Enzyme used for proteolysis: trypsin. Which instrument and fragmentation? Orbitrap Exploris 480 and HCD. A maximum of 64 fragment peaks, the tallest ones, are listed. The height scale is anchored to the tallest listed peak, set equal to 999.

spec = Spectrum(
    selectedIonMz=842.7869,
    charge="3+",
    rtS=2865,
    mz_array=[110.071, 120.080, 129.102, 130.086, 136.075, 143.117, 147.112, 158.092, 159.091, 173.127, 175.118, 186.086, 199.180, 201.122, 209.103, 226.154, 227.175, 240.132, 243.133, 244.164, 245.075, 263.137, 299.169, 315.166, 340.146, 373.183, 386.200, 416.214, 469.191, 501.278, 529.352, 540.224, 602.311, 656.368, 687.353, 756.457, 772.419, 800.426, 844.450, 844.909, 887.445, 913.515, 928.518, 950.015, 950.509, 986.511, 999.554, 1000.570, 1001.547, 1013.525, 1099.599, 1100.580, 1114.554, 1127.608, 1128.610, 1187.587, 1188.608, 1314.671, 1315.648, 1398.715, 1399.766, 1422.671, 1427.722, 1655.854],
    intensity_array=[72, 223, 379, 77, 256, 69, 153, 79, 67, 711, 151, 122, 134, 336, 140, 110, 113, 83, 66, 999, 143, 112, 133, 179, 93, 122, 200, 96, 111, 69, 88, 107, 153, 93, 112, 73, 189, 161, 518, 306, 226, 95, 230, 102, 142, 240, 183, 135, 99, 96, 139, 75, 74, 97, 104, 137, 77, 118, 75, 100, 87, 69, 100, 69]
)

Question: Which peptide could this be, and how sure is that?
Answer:
1. TVNALEPFQKGEIIVDGISVGDPK | very strong, 99%

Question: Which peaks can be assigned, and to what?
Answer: immonium F (120.080); y1-18 (129.102); y1-17 (130.086); y1 (147.112); internal NA-28 (158.092); a2 (173.127); internal NA (186.086); internal II-28 (199.180); b2 (201.122); y2-18 (226.154); internal II (227.175); internal LE (243.133); y2 (244.164); internal NAL (299.169); b3 (315.166); b4 (386.200); y4 (416.214); internal PFQK (501.278); y6 (602.311); y8 (772.419); y9 (887.445); y18^2 (950.015); y18^2 isotope (950.509); y10 (986.511); y11 (1099.599); b10 (1128.610); b12 (1314.671)

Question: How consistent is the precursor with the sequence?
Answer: The computed m/z is 842.7865; the error is therefore +0.5 ppm.

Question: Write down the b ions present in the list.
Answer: b2, b3, b4, b10 and b12.

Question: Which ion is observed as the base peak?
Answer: The peak at m/z 244.164 belongs to y2, i.e. the last 2 residues (PK), charge 1+.